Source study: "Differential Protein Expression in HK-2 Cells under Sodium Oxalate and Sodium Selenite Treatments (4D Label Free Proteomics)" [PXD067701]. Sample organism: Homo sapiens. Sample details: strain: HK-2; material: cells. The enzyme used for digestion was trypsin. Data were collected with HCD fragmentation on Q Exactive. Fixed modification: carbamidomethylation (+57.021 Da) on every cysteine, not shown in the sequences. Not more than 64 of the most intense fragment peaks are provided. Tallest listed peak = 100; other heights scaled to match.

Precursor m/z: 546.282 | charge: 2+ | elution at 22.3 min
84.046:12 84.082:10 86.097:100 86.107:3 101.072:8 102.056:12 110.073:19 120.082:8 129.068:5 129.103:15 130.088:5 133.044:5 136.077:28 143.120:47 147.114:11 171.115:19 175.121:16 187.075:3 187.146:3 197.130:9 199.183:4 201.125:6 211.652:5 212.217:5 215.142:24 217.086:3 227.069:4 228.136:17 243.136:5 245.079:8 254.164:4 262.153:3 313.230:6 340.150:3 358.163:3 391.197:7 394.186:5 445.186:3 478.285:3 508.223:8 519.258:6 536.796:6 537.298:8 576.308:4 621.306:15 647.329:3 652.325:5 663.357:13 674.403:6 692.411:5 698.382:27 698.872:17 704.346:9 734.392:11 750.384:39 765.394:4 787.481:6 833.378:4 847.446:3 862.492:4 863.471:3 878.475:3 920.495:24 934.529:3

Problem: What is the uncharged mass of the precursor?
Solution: Neutral mass: 1090.549 Da; formula: (m/z − 1.00728) × 2.

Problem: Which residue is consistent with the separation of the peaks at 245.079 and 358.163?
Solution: Gap 113.084: leucine or isoleucine (L/I), residue mass 113.084.

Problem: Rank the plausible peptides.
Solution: EDIIINCSK (prob. 99%)

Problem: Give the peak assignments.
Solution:
147.114,y1
508.223,y4
621.306,y5
734.392,y6
245.079,b2
358.163,b3
698.382,b6
129.103,y1-H2O
130.088,y1-NH3
227.069,b2-H2O
340.150,b3-H2O
102.056,a1
217.086,a2
84.046,E-H2O immonium
84.082,K-NH3 immonium
86.097,L/I immonium
133.044,C(cam) immonium

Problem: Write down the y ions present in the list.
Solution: y1, y4, y5 and y6.

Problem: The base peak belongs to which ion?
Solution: The identity of the m/z 86.097 peak is L/I immonium: the immonium ion of leucine or isoleucine.

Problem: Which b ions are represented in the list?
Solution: b2, b3 and b6.

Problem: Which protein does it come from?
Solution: DNA topoisomerase 1 (TOP1, P11387), residues 380 to 388.